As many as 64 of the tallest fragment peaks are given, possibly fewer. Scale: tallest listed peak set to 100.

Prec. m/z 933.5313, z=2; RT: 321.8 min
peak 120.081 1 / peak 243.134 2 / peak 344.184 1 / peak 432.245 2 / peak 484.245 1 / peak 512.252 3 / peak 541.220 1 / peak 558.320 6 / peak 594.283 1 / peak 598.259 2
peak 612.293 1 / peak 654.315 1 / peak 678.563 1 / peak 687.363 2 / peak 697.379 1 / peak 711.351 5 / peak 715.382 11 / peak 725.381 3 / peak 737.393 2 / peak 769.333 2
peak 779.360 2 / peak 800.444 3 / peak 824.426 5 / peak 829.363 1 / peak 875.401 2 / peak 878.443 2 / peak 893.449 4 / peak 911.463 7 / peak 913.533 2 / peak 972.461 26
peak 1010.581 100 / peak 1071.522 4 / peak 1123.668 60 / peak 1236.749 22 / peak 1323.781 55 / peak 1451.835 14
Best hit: IETAQSILPILEHFVR
ID confidence: 99%
Mods: none
Chemical formula: C86H140N22O24
Precursor error: +3.7 ppm
Intensity explained: 76%
Bond coverage: 11 of 15
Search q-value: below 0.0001
Protein match: Putative chaperonin cpn60 (BN1205_090700, B6KFE8)
Protein's organism: Toxoplasma gondii
Order not shown by the fragments: I1-E2, H13-R16
Peak identities:
m/z 558.320: y4
m/z 687.363: y5
m/z 800.444: y6
m/z 913.533: y7
m/z 1010.581: y8
m/z 1123.668: y9
m/z 1236.749: y10
m/z 1323.781: y11
m/z 1451.835: y12
m/z 243.134: b2
m/z 344.184: b3
m/z 612.293: b6-H2O
m/z 725.381: b7-H2O
m/z 120.081: imm(F)

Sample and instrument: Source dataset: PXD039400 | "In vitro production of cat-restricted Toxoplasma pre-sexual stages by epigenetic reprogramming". Species listed for the study: Homo sapiens and Toxoplasma gondii RH. Sample details: strain: RH AP2XII-1 mAID / AP2XI-2 mAID; material: infected human foreskin fibroblast cells; genotype: AP2XII-1 and AP2XI-2 conditional double knockdown (auxin-inducible degron); treatment: indole-3-acetic acid (AP2 depletion); time: 48 h; medium: DMEM with 10% fetal bovine serum. The proteins had been digested by trypsin. Tandem mass spectra were obtained on Q Exactive HF.